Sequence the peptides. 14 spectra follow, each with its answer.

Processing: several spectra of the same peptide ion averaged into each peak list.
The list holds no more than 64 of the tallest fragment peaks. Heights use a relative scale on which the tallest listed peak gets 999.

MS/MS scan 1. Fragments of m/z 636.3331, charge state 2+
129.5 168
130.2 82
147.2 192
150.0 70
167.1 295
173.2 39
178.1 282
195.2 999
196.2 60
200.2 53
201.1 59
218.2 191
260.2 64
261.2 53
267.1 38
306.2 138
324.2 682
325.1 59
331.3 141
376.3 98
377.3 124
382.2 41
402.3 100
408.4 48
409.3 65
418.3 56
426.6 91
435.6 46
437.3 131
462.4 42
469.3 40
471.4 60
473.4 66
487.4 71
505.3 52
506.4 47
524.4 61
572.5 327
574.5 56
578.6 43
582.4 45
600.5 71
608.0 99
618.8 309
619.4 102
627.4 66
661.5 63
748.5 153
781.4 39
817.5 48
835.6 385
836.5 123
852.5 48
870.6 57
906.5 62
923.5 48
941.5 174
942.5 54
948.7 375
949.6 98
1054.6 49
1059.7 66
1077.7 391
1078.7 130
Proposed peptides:
1. GHELSSSTAALAK, high
Fragment ions:
129.5 168 ?
130.2 82 y1-NH3
147.2 192 y1
150.0 70 ?
167.1 295 a2
173.2 39 ?
178.1 282 b2-NH3
195.2 999 b2
196.2 60 ?
200.2 53 y2-H2O
201.1 59 y2-NH3
218.2 191 y2
260.2 64 ?
261.2 53 ?
267.1 38 ?
306.2 138 b3-H2O
324.2 682 b3
325.1 59 ?
331.3 141 y3
376.3 98 ?
377.3 124 ?
382.2 41 ?
402.3 100 y4
408.4 48 ?
409.3 65 a4
418.3 56 y9 2+
426.6 91 ?
435.6 46 ?
437.3 131 b4
462.4 42 ?
469.3 40 ?
471.4 60 ?
473.4 66 y5
487.4 71 ?
505.3 52 ?
506.4 47 ?
524.4 61 b5
572.5 327 ?
574.5 56 y6
578.6 43 ?
582.4 45 ?
600.5 71 ?
608.0 99 y12 2+
618.8 309 ?
619.4 102 ?
627.4 66 parent-H2O 2+
661.5 63 y7
748.5 153 y8
781.4 39 b8-H2O
817.5 48 y9-H2O
835.6 385 y9
836.5 123 y9 isotope
852.5 48 b9-H2O
870.6 57 b9
906.5 62 ?
923.5 48 b10-H2O
941.5 174 b10
942.5 54 b10 isotope
948.7 375 y10
949.6 98 y10 isotope
1054.6 49 b11
1059.7 66 ?
1077.7 391 y11
1078.7 130 y11 isotope

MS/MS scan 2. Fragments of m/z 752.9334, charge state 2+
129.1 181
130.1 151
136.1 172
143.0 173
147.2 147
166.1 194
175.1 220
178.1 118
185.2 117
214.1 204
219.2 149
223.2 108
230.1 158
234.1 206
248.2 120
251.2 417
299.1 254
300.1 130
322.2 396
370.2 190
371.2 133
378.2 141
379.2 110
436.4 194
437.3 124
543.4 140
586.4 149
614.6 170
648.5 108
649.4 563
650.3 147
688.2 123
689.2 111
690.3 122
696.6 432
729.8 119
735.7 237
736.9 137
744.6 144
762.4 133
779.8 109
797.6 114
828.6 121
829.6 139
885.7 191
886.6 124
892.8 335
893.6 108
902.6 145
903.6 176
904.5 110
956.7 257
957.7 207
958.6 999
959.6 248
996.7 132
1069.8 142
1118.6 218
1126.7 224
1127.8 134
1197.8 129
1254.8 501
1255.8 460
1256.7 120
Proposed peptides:
1. IHGAGLAGTLAPSLAR, high
Fragment ions:
129.1 181 ?
130.1 151 ?
136.1 172 ?
143.0 173 ?
147.2 147 ?
166.1 194 ?
175.1 220 y1
178.1 118 ?
185.2 117 ?
214.1 204 ?
219.2 149 ?
223.2 108 a2
230.1 158 ?
234.1 206 ?
248.2 120 ?
251.2 417 b2
299.1 254 ?
300.1 130 ?
322.2 396 ?
370.2 190 ?
371.2 133 ?
378.2 141 ?
379.2 110 ?
436.4 194 b5
437.3 124 ?
543.4 140 y5
586.4 149 ?
614.6 170 y6
648.5 108 ?
649.4 563 ?
650.3 147 ?
688.2 123 ?
689.2 111 ?
690.3 122 ?
696.6 432 y15 2+
729.8 119 ?
735.7 237 ?
736.9 137 ?
744.6 144 ?
762.4 133 ?
779.8 109 ?
797.6 114 ?
828.6 121 y8
829.6 139 ?
885.7 191 y9
886.6 124 y9 isotope
892.8 335 ?
893.6 108 ?
902.6 145 ?
903.6 176 ?
904.5 110 ?
956.7 257 y10
957.7 207 ?
958.6 999 ?
959.6 248 ?
996.7 132 ?
1069.8 142 y11
1118.6 218 ?
1126.7 224 y12
1127.8 134 y12 isotope
1197.8 129 y13
1254.8 501 y14
1255.8 460 y14 isotope
1256.7 120 ?

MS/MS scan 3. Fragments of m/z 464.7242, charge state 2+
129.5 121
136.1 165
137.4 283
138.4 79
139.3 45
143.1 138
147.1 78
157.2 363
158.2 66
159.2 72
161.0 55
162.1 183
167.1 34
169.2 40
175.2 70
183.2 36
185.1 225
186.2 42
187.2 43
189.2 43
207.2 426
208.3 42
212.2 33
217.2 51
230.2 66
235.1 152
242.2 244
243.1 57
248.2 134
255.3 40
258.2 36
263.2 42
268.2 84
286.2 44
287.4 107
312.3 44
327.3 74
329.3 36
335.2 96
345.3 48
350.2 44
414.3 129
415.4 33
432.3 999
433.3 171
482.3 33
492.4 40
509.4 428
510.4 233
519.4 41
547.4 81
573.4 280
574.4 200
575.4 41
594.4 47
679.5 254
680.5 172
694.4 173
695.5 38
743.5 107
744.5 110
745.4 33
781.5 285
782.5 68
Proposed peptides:
1. FSFDPSTK, high
Fragment ions:
129.5 121 ?
136.1 165 ?
137.4 283 ?
138.4 79 ?
139.3 45 ?
143.1 138 ?
147.1 78 y1
157.2 363 ?
158.2 66 ?
159.2 72 ?
161.0 55 ?
162.1 183 ?
167.1 34 ?
169.2 40 ?
175.2 70 ?
183.2 36 ?
185.1 225 ?
186.2 42 ?
187.2 43 ?
189.2 43 ?
207.2 426 a2
208.3 42 ?
212.2 33 ?
217.2 51 b2-H2O
230.2 66 y2-H2O
235.1 152 b2
242.2 244 ?
243.1 57 ?
248.2 134 y2
255.3 40 ?
258.2 36 ?
263.2 42 ?
268.2 84 ?
286.2 44 ?
287.4 107 ?
312.3 44 ?
327.3 74 ?
329.3 36 ?
335.2 96 y3
345.3 48 ?
350.2 44 ?
414.3 129 y4-H2O
415.4 33 ?
432.3 999 y4
433.3 171 y4 isotope
482.3 33 ?
492.4 40 ?
509.4 428 ?
510.4 233 ?
519.4 41 ?
547.4 81 y5
573.4 280 ?
574.4 200 ?
575.4 41 ?
594.4 47 b5
679.5 254 ?
680.5 172 ?
694.4 173 y6
695.5 38 y6 isotope
743.5 107 ?
744.5 110 ?
745.4 33 ?
781.5 285 y7
782.5 68 ?

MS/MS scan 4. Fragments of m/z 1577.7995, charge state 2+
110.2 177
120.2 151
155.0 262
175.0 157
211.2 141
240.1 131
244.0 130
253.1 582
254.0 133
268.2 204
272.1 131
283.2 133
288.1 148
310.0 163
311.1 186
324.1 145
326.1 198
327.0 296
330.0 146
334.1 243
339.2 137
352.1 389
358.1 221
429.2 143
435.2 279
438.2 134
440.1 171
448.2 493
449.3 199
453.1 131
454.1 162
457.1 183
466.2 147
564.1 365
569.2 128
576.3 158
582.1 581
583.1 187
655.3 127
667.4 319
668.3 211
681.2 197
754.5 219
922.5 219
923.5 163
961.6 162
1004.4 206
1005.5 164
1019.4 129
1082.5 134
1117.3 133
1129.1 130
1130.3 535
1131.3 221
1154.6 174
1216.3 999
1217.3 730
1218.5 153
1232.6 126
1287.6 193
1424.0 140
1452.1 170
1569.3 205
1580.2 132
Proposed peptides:
1. HDVTEPLLVEVDQIYHLAC(+57.02)PASPIFYK, fairly high
Fragment ions:
110.2 177 ?
120.2 151 immonium F
155.0 262 ?
175.0 157 ?
211.2 141 ?
240.1 131 ?
244.0 130 ?
253.1 582 b2
254.0 133 ?
268.2 204 ?
272.1 131 ?
283.2 133 ?
288.1 148 ?
310.0 163 y2
311.1 186 ?
324.1 145 a3
326.1 198 ?
327.0 296 ?
330.0 146 ?
334.1 243 b3-H2O
339.2 137 ?
352.1 389 b3
358.1 221 ?
429.2 143 ?
435.2 279 b4-H2O
438.2 134 ?
440.1 171 y3-NH3
448.2 493 ?
449.3 199 ?
453.1 131 b4
454.1 162 ?
457.1 183 y3
466.2 147 ?
564.1 365 b5-H2O
569.2 128 ?
576.3 158 ?
582.1 581 b5
583.1 187 b5 isotope
655.3 127 ?
667.4 319 y5
668.3 211 ?
681.2 197 ?
754.5 219 y6
922.5 219 y8
923.5 163 y8 isotope
961.6 162 ?
1004.4 206 b9
1005.5 164 b9 isotope
1019.4 129 ?
1082.5 134 y9
1117.3 133 ?
1129.1 130 ?
1130.3 535 ?
1131.3 221 ?
1154.6 174 ?
1216.3 999 ?
1217.3 730 ?
1218.5 153 ?
1232.6 126 b11
1287.6 193 ?
1424.0 140 ?
1452.1 170 ?
1569.3 205 ?
1580.2 132 ?

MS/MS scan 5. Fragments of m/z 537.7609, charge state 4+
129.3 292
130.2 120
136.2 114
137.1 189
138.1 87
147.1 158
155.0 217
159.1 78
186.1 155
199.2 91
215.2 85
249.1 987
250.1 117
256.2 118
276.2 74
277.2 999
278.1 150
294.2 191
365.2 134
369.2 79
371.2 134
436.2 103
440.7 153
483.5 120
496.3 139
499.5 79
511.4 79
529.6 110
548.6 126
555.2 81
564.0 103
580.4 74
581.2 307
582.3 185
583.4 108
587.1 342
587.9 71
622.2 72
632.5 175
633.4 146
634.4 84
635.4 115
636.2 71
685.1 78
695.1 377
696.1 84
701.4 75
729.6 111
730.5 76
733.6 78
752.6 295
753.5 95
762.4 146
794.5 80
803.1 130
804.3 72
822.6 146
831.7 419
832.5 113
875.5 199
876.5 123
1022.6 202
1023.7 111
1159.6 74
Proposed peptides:
1. FELPGTN(+0.98)GTAHFLEHMAFK, high
Fragment ions:
129.3 292 ?
130.2 120 ?
136.2 114 ?
137.1 189 ?
138.1 87 ?
147.1 158 y1
155.0 217 ?
159.1 78 ?
186.1 155 ?
199.2 91 ?
215.2 85 ?
249.1 987 a2
250.1 117 ?
256.2 118 ?
276.2 74 y2-H2O
277.2 999 b2
278.1 150 ?
294.2 191 y2
365.2 134 y3
369.2 79 ?
371.2 134 ?
436.2 103 ?
440.7 153 ?
483.5 120 ?
496.3 139 y4
499.5 79 ?
511.4 79 ?
529.6 110 ?
548.6 126 ?
555.2 81 ?
564.0 103 b11 2+
580.4 74 y9 2+
581.2 307 ?
582.3 185 ?
583.4 108 ?
587.1 342 y16 3+
587.9 71 ?
622.2 72 ?
632.5 175 ?
633.4 146 ?
634.4 84 ?
635.4 115 ?
636.2 71 ?
685.1 78 b13-H2O 2+
695.1 377 y12 2+
696.1 84 ?
701.4 75 ?
729.6 111 ?
730.5 76 ?
733.6 78 ?
752.6 295 y13 2+
753.5 95 ?
762.4 146 y6
794.5 80 ?
803.1 130 y14 2+
804.3 72 ?
822.6 146 y15-H2O 2+
831.7 419 y15 2+
832.5 113 ?
875.5 199 y7
876.5 123 y7 isotope
1022.6 202 y8
1023.7 111 y8 isotope
1159.6 74 y9

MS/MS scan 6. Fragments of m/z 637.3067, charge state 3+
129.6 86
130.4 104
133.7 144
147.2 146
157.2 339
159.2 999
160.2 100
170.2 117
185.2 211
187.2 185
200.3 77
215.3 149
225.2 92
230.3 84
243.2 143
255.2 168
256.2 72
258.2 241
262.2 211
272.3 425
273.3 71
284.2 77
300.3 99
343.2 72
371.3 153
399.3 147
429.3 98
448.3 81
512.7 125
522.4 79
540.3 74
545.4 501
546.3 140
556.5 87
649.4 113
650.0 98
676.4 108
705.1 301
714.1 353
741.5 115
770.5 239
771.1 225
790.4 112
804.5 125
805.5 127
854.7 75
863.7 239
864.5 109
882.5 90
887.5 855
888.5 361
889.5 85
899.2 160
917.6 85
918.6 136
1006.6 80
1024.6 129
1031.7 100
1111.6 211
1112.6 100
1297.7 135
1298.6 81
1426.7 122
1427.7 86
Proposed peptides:
1. IAWIEWSHPNMPWDK, high
Fragment ions:
129.6 86 ?
130.4 104 ?
133.7 144 ?
147.2 146 y1
157.2 339 a2
159.2 999 immonium W
160.2 100 ?
170.2 117 ?
185.2 211 b2
187.2 185 ?
200.3 77 ?
215.3 149 ?
225.2 92 ?
230.3 84 ?
243.2 143 ?
255.2 168 ?
256.2 72 ?
258.2 241 ?
262.2 211 y2
272.3 425 ?
273.3 71 ?
284.2 77 ?
300.3 99 ?
343.2 72 a3
371.3 153 b3
399.3 147 ?
429.3 98 ?
448.3 81 y3
512.7 125 b8 2+ or y8 2+
522.4 79 ?
540.3 74 ?
545.4 501 y4
546.3 140 y4 isotope
556.5 87 y9 2+
649.4 113 y10 2+
650.0 98 ?
676.4 108 y5
705.1 301 y11-H2O 2+
714.1 353 y11 2+
741.5 115 ?
770.5 239 y12 2+
771.1 225 ?
790.4 112 y6
804.5 125 ?
805.5 127 ?
854.7 75 y13-H2O 2+
863.7 239 y13 2+
864.5 109 ?
882.5 90 b14 2+
887.5 855 y7
888.5 361 y7 isotope
889.5 85 ?
899.2 160 y14 2+
917.6 85 ?
918.6 136 ?
1006.6 80 y8-H2O
1024.6 129 y8
1031.7 100 ?
1111.6 211 y9
1112.6 100 y9 isotope
1297.7 135 y10
1298.6 81 y10 isotope
1426.7 122 y11
1427.7 86 y11 isotope

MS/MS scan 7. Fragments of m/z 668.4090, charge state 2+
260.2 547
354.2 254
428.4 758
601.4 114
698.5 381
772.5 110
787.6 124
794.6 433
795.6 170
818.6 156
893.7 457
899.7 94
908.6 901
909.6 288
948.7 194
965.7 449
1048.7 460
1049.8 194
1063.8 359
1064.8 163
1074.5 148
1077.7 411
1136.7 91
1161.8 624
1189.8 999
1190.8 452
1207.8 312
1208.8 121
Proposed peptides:
1. GAGSVAVRPLPALK, high
Fragment ions:
260.2 547 y2
354.2 254 b5-H2O
428.4 758 y4
601.4 114 ?
698.5 381 b8
772.5 110 ?
787.6 124 ?
794.6 433 y7
795.6 170 ?
818.6 156 ?
893.7 457 y8
899.7 94 ?
908.6 901 b10
909.6 288 b10 isotope
948.7 194 ?
965.7 449 ?
1048.7 460 ?
1049.8 194 ?
1063.8 359 y10
1064.8 163 y10 isotope
1074.5 148 ?
1077.7 411 ?
1136.7 91 ?
1161.8 624 ?
1189.8 999 b13
1190.8 452 b13 isotope
1207.8 312 y12
1208.8 121 y12 isotope

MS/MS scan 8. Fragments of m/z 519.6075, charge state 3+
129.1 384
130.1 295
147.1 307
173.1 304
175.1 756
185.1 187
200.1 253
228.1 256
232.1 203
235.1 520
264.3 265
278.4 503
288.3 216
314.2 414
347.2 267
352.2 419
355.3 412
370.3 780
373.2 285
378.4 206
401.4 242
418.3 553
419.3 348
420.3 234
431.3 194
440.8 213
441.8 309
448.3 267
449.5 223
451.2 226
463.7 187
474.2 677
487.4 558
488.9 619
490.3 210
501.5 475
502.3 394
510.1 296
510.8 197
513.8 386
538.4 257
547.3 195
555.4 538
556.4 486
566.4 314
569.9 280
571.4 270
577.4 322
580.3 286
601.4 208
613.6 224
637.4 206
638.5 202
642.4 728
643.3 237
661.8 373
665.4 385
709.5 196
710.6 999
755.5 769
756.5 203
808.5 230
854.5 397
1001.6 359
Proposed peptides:
1. HPPSHFVLSHAATR, high
Fragment ions:
129.1 384 ?
130.1 295 ?
147.1 307 ?
173.1 304 ?
175.1 756 y1
185.1 187 ?
200.1 253 ?
228.1 256 ?
232.1 203 ?
235.1 520 b2
264.3 265 ?
278.4 503 ?
288.3 216 ?
314.2 414 b3-H2O
347.2 267 y3
352.2 419 b6 2+
355.3 412 ?
370.3 780 ?
373.2 285 ?
378.4 206 y7 2+
401.4 242 ?
418.3 553 y4
419.3 348 ?
420.3 234 ?
431.3 194 ?
440.8 213 ?
441.8 309 y12 3+
448.3 267 ?
449.5 223 ?
451.2 226 ?
463.7 187 ?
474.2 677 y13 3+
487.4 558 ?
488.9 619 ?
490.3 210 ?
501.5 475 y9 2+
502.3 394 ?
510.1 296 ?
510.8 197 ?
513.8 386 parent-H2O 3+
538.4 257 b5-H2O or y5-NH3
547.3 195 ?
555.4 538 y5
556.4 486 ?
566.4 314 ?
569.9 280 y10 2+
571.4 270 ?
577.4 322 ?
580.3 286 ?
601.4 208 ?
613.6 224 y11 2+
637.4 206 ?
638.5 202 ?
642.4 728 y6
643.3 237 y6 isotope
661.8 373 y12 2+
665.4 385 ?
709.5 196 ?
710.6 999 y13 2+
755.5 769 y7
756.5 203 y7 isotope
808.5 230 ?
854.5 397 y8
1001.6 359 y9

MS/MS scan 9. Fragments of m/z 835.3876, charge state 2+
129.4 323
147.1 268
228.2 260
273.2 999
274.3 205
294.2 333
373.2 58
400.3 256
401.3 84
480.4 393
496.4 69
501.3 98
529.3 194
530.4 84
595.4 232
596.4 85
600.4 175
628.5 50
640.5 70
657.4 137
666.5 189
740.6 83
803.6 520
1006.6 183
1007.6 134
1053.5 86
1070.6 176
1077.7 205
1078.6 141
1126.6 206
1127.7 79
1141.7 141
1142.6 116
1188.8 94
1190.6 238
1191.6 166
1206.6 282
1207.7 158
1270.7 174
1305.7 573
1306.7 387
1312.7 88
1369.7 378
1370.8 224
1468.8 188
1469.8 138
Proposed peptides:
1. HYVEAGM(+15.99)SLADWFK, high
Fragment ions:
129.4 323 ?
147.1 268 y1
228.2 260 ?
273.2 999 a2
274.3 205 ?
294.2 333 y2
373.2 58 ?
400.3 256 b3
401.3 84 b3 isotope
480.4 393 y3
496.4 69 ?
501.3 98 a4
529.3 194 b4
530.4 84 b4 isotope
595.4 232 y4
596.4 85 y4 isotope
600.4 175 b5
628.5 50 ?
640.5 70 b6-NH3
657.4 137 b6
666.5 189 y5
740.6 83 ?
803.6 520 ?
1006.6 183 ?
1007.6 134 ?
1053.5 86 y9-NH3
1070.6 176 y9
1077.7 205 ?
1078.6 141 ?
1126.6 206 ?
1127.7 79 ?
1141.7 141 y10
1142.6 116 y10 isotope
1188.8 94 ?
1190.6 238 b11
1191.6 166 b11 isotope
1206.6 282 ?
1207.7 158 ?
1270.7 174 y11
1305.7 573 ?
1306.7 387 ?
1312.7 88 ?
1369.7 378 y12
1370.8 224 y12 isotope
1468.8 188 ?
1469.8 138 ?

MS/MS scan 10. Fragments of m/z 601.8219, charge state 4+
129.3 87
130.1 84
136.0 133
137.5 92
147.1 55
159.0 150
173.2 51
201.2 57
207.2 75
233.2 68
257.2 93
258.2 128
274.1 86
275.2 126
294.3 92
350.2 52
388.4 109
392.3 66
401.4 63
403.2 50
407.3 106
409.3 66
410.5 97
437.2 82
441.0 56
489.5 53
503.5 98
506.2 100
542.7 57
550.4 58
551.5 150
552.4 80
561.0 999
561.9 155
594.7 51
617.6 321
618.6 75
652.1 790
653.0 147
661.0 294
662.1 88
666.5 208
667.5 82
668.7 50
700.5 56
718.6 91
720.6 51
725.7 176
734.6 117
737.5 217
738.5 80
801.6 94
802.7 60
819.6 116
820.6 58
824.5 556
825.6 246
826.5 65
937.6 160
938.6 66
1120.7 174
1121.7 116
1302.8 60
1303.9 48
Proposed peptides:
1. HRIPLTTWDISFLSADYIQK, high
Fragment ions:
129.3 87 ?
130.1 84 ?
136.0 133 ?
137.5 92 ?
147.1 55 y1
159.0 150 ?
173.2 51 ?
201.2 57 ?
207.2 75 ?
233.2 68 ?
257.2 93 y2-H2O
258.2 128 y2-NH3
274.1 86 ?
275.2 126 y2
294.3 92 b2
350.2 52 ?
388.4 109 y3
392.3 66 ?
401.4 63 ?
403.2 50 ?
407.3 106 b3
409.3 66 ?
410.5 97 b7 2+
437.2 82 ?
441.0 56 ?
489.5 53 ?
503.5 98 b8 2+
506.2 100 ?
542.7 57 ?
550.4 58 ?
551.5 150 y4
552.4 80 ?
561.0 999 b9 2+
561.9 155 ?
594.7 51 ?
617.6 321 b10 2+ or b5
618.6 75 ?
652.1 790 b11-H2O 2+
653.0 147 ?
661.0 294 b11 2+
662.1 88 ?
666.5 208 y5
667.5 82 y5 isotope
668.7 50 ?
700.5 56 ?
718.6 91 b6
720.6 51 ?
725.7 176 b12-H2O 2+
734.6 117 b12 2+
737.5 217 y6
738.5 80 y6 isotope
801.6 94 b7-H2O
802.7 60 b7-H2O isotope
819.6 116 b7
820.6 58 b7 isotope
824.5 556 y7
825.6 246 y7 isotope
826.5 65 ?
937.6 160 y8
938.6 66 y8 isotope
1120.7 174 b9
1121.7 116 b9 isotope
1302.8 60 b11-H2O
1303.9 48 b11-H2O isotope

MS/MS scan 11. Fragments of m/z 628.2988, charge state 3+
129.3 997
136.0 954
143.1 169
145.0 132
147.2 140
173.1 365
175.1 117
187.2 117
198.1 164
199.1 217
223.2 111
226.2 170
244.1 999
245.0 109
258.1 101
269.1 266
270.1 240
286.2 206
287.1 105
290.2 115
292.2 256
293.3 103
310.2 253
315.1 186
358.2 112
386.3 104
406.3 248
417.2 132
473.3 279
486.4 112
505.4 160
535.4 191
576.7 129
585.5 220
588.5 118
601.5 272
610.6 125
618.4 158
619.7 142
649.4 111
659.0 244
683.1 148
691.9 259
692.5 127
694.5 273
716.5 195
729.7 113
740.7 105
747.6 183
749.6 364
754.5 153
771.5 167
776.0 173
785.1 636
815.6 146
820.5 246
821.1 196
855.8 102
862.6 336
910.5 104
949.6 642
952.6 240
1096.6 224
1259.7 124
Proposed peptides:
1. GDAAADTESLHVKDYKY, high
Fragment ions:
129.3 997 ?
136.0 954 immonium Y
143.1 169 ?
145.0 132 a2
147.2 140 ?
173.1 365 b2
175.1 117 ?
187.2 117 ?
198.1 164 ?
199.1 217 ?
223.2 111 ?
226.2 170 b3-H2O
244.1 999 b3
245.0 109 ?
258.1 101 ?
269.1 266 ?
270.1 240 ?
286.2 206 ?
287.1 105 ?
290.2 115 ?
292.2 256 y2-H2O
293.3 103 ?
310.2 253 y2
315.1 186 b4
358.2 112 a5
386.3 104 b5
406.3 248 ?
417.2 132 ?
473.3 279 y3
486.4 112 ?
505.4 160 ?
535.4 191 ?
576.7 129 y9 2+
585.5 220 ?
588.5 118 ?
601.5 272 ?
610.6 125 ?
618.4 158 ?
619.7 142 ?
649.4 111 ?
659.0 244 ?
683.1 148 ?
691.9 259 y11 2+
692.5 127 ?
694.5 273 ?
716.5 195 y5
729.7 113 ?
740.7 105 ?
747.6 183 ?
749.6 364 y12 2+
754.5 153 ?
771.5 167 ?
776.0 173 ?
785.1 636 y13 2+
815.6 146 y6
820.5 246 y14 2+
821.1 196 ?
855.8 102 ?
862.6 336 ?
910.5 104 ?
949.6 642 ?
952.6 240 y7
1096.6 224 ?
1259.7 124 ?

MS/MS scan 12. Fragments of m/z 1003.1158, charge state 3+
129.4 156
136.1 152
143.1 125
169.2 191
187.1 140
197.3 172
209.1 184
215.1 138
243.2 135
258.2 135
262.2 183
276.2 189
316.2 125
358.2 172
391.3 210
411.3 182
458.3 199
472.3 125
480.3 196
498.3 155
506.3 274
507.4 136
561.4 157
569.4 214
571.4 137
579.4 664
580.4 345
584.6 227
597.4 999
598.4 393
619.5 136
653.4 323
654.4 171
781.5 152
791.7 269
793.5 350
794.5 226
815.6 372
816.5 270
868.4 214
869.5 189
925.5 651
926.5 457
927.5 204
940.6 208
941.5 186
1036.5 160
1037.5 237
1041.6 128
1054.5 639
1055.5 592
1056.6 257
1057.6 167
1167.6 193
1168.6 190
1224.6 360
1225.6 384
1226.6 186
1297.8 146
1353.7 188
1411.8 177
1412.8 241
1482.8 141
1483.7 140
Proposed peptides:
1. HADSSVPVFN(+0.98)LEDIEEGIEGSQFDDEK, high
Fragment ions:
129.4 156 ?
136.1 152 ?
143.1 125 ?
169.2 191 ?
187.1 140 ?
197.3 172 ?
209.1 184 b2
215.1 138 ?
243.2 135 ?
258.2 135 y2-H2O
262.2 183 ?
276.2 189 y2
316.2 125 ?
358.2 172 ?
391.3 210 y3
411.3 182 b4
458.3 199 ?
472.3 125 ?
480.3 196 b5-H2O
498.3 155 b5
506.3 274 y4
507.4 136 ?
561.4 157 ?
569.4 214 a6
571.4 137 ?
579.4 664 b6-H2O
580.4 345 ?
584.6 227 y10 2+
597.4 999 b6
598.4 393 b6 isotope
619.5 136 ?
653.4 323 y5
654.4 171 y5 isotope
781.5 152 y6
791.7 269 ?
793.5 350 b8
794.5 226 b8 isotope
815.6 372 ?
816.5 270 ?
868.4 214 y7
869.5 189 ?
925.5 651 y8
926.5 457 y8 isotope
927.5 204 ?
940.6 208 b9
941.5 186 ?
1036.5 160 y9-H2O
1037.5 237 b10-H2O or y9-NH3
1041.6 128 ?
1054.5 639 y9
1055.5 592 ?
1056.6 257 ?
1057.6 167 ?
1167.6 193 y10
1168.6 190 ?
1224.6 360 y11
1225.6 384 ?
1226.6 186 ?
1297.8 146 b12
1353.7 188 y12
1411.8 177 ?
1412.8 241 b13
1482.8 141 y13
1483.7 140 y13 isotope

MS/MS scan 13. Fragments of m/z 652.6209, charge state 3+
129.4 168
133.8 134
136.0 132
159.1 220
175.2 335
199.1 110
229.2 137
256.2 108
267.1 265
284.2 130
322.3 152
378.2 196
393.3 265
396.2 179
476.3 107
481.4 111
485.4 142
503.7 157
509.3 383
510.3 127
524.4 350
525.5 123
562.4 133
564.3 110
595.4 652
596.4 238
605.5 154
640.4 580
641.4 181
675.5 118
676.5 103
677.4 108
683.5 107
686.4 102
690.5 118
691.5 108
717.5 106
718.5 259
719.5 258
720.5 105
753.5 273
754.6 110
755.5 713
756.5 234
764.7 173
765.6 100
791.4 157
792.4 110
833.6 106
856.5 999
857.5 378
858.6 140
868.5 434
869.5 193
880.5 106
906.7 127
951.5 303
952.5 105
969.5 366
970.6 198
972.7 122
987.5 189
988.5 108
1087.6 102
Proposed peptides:
1. HEEIMLDTMTC(+57.02)AMAFR, high
Fragment ions:
129.4 168 ?
133.8 134 ?
136.0 132 ?
159.1 220 ?
175.2 335 y1
199.1 110 ?
229.2 137 ?
256.2 108 ?
267.1 265 b2
284.2 130 ?
322.3 152 y2
378.2 196 b3-H2O or y6 2+
393.3 265 y3
396.2 179 b3
476.3 107 b8-H2O 2+
481.4 111 ?
485.4 142 b8 2+ or y8-H2O 2+
503.7 157 ?
509.3 383 b4
510.3 127 b4 isotope
524.4 350 y4
525.5 123 y4 isotope
562.4 133 ?
564.3 110 ?
595.4 652 y5
596.4 238 y5 isotope
605.5 154 ?
640.4 580 b5
641.4 181 b5 isotope
675.5 118 ?
676.5 103 ?
677.4 108 ?
683.5 107 ?
686.4 102 ?
690.5 118 ?
691.5 108 ?
717.5 106 ?
718.5 259 ?
719.5 258 ?
720.5 105 ?
753.5 273 b6
754.6 110 b6 isotope
755.5 713 y6
756.5 234 y6 isotope
764.7 173 ?
765.6 100 ?
791.4 157 ?
792.4 110 ?
833.6 106 ?
856.5 999 y7
857.5 378 y7 isotope
858.6 140 ?
868.5 434 b7
869.5 193 b7 isotope
880.5 106 ?
906.7 127 ?
951.5 303 b8-H2O
952.5 105 b8-H2O isotope
969.5 366 b8
970.6 198 b8 isotope
972.7 122 ?
987.5 189 y8
988.5 108 y8 isotope
1087.6 102 ?

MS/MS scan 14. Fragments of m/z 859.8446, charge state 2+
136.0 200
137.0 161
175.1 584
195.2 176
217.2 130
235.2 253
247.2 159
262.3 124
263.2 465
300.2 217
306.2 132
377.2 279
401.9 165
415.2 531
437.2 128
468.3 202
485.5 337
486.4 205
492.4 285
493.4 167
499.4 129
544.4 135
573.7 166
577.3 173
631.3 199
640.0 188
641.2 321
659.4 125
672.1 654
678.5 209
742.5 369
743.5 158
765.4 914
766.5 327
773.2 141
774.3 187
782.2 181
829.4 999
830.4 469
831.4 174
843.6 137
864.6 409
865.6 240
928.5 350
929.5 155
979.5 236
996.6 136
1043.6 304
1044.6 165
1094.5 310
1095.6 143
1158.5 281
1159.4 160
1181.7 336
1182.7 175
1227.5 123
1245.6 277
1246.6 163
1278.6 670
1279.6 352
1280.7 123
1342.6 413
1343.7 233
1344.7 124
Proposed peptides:
1. FDNPSDDVSTGM(+15.99)MMR, fairly high
2. FDNPSDDVSTGMM(+15.99)MR, very low
Positional isomers that this scan does not fully resolve.
Fragment ions for the leading candidate:
136.0 200 ?
137.0 161 ?
175.1 584 y1
195.2 176 ?
217.2 130 ?
235.2 253 a2
247.2 159 ?
262.3 124 ?
263.2 465 b2
300.2 217 ?
306.2 132 y2
377.2 279 b3
401.9 165 ?
415.2 531 y7 2+
437.2 128 y3
468.3 202 ?
485.5 337 ?
486.4 205 ?
492.4 285 ?
493.4 167 ?
499.4 129 ?
544.4 135 ?
573.7 166 ?
577.3 173 ?
631.3 199 ?
640.0 188 ?
641.2 321 y5
659.4 125 b6-NH3
672.1 654 y12 2+
678.5 209 ?
742.5 369 y6
743.5 158 y6 isotope
765.4 914 ?
766.5 327 ?
773.2 141 ?
774.3 187 b7-NH3
782.2 181 ?
829.4 999 y7
830.4 469 y7 isotope
831.4 174 ?
843.6 137 ?
864.6 409 ?
865.6 240 ?
928.5 350 y8
929.5 155 y8 isotope
979.5 236 ?
996.6 136 ?
1043.6 304 y9
1044.6 165 y9 isotope
1094.5 310 ?
1095.6 143 ?
1158.5 281 y10
1159.4 160 y10 isotope
1181.7 336 ?
1182.7 175 ?
1227.5 123 ?
1245.6 277 y11
1246.6 163 y11 isotope
1278.6 670 ?
1279.6 352 ?
1280.7 123 ?
1342.6 413 y12
1343.7 233 y12 isotope
1344.7 124 ?

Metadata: Species: Zea mays. The method of fragmentation was HCD. Fragments were measured at unit resolution, so match them within 0.5 m/z.